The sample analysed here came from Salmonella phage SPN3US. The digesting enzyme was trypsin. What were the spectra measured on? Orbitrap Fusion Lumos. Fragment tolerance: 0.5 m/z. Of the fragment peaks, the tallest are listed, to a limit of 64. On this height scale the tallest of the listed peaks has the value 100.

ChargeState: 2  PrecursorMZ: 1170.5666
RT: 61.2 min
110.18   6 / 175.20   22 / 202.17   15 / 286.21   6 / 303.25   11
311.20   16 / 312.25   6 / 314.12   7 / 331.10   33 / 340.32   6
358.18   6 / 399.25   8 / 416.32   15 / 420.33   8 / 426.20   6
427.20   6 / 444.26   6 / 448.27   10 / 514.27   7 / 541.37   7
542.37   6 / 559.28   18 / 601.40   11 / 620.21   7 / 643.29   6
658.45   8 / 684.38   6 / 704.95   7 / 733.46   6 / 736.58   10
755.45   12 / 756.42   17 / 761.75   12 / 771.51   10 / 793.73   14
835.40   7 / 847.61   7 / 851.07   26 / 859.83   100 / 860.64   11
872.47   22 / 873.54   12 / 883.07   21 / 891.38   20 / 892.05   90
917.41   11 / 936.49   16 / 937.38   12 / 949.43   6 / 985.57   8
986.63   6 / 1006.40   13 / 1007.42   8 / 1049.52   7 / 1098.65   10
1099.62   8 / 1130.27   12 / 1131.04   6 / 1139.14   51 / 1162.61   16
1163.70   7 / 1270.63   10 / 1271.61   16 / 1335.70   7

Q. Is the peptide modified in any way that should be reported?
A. Yes, the peptide is modified: oxidation on M16.

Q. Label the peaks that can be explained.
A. 110.18 [imm. H], 175.20 [y1], 202.17 [b2], 286.21 [y2-NH3], 303.25 [y2], 314.12 [b3-NH3], 331.10 [b3], 399.25 [y3-NH3], 416.32 [y3], 426.20 [b4-H2O], 427.20 [b4-NH3], 444.26 [b4], 541.37 [b5-H2O], 559.28 [b5], 601.40 [y5], 736.58 [y13^2], 755.45 [b7], 793.73 [y14^2], 835.40 [y7], 936.49 [y8], 937.38 [y8 M+1], 1006.40 [b9], 1007.42 [b9 M+1], 1049.52 [y9], 1162.61 [y10], 1163.70 [y10 M+1]

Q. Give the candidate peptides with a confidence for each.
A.
1. SNELDPVNHGDLITSM[Oxidation]GQLQR, almost certain